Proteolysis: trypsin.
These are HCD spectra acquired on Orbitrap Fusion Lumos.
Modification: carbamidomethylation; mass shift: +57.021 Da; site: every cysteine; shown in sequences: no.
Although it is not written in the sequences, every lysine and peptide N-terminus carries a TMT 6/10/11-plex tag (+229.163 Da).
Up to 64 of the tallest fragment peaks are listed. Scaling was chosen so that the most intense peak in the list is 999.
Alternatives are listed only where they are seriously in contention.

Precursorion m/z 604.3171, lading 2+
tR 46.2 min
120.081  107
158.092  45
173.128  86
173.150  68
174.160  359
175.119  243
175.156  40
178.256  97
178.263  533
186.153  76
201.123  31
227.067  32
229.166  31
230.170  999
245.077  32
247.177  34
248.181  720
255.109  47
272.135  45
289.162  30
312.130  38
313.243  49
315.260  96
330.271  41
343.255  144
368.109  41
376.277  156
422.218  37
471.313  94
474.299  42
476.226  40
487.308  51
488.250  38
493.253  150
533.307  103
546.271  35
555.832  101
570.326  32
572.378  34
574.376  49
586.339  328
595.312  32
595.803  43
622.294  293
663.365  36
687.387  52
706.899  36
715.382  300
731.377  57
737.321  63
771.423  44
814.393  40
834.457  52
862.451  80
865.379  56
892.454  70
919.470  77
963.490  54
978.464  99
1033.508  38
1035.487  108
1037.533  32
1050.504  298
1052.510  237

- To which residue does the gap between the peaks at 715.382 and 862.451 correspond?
  Difference 147.069, in line with phenylalanine (F) (residue mass 147.068).

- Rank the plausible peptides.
  LQDEFGNR
Confidence: firm, 99%

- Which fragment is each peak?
  120.081	F immonium
158.092	y1-NH3
175.119	y1
230.170	intact tag
272.135	y2-NH3
289.162	y2
315.260	a1
343.255	b1
471.313	b2
476.226	y4-NH3
493.253	y4
586.339	b3
595.312	precursor-H2O++
595.803	precursor-NH3++
622.294	y5
687.387	a4
715.382	b4
737.321	y6
834.457	a5
862.451	b5
865.379	y7
919.470	b6
1033.508	b7